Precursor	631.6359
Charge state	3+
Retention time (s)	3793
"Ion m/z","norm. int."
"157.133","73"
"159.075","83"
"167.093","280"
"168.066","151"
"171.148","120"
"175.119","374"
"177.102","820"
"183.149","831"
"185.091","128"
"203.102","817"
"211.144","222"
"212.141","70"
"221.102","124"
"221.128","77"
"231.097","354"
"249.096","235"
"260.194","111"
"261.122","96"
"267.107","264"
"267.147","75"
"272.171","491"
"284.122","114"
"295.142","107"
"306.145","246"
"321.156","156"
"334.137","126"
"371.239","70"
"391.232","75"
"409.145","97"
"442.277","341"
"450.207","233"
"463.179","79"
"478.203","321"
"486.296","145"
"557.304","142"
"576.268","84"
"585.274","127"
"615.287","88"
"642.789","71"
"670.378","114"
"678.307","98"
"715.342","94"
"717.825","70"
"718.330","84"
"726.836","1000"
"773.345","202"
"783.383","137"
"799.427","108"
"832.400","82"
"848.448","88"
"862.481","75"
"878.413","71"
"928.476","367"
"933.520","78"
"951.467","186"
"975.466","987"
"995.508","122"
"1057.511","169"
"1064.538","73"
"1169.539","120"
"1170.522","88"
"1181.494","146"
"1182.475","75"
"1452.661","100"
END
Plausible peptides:
1. TEPLPADH(cam)PYWQEPR	fairly high, 90%
Mods: carbamidomethylation on H8
Formula: C86H121N23O26
Theoretical neutral mass: 1891.8853 Da
Intensity explained: 41%
Bond coverage: 10 of 14
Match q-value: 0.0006
From protein: 2-ketoacid reductase (ycdW, Q1LS72)
Precursor neutral mass: 1891.886 Da
Order not shown by the fragments: T1-E2, Y10-E13
Fragment annotation: [(726.836, "y11++"), (975.466, "y7"), (203.102, "a2"), (272.171, "y2"), (175.119, "y1"), (231.097, "b2"), (478.203, "internal-PADH(cam)"), (783.383, "y12++"), (585.274, "y8++"), (1169.539, "y8"), (284.122, "internal-PAD"), (1452.661, "y11"), (678.307, "y10++"), (718.330, "y11-H2O++ M+1"), (576.268, "y8-H2O++"), (642.789, "y9++"), (878.413, "y6"), (717.825, "y11-H2O++")]

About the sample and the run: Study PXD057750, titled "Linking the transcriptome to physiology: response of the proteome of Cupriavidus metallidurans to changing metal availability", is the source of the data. The sample under study is from Cupriavidus metallidurans CH34. Sample details: medium: Tris-buffered mineral salt medium with sodium gluconate. The proteins had been digested by trypsin. Which instrument and fragmentation? Orbitrap Exploris 480 and HCD.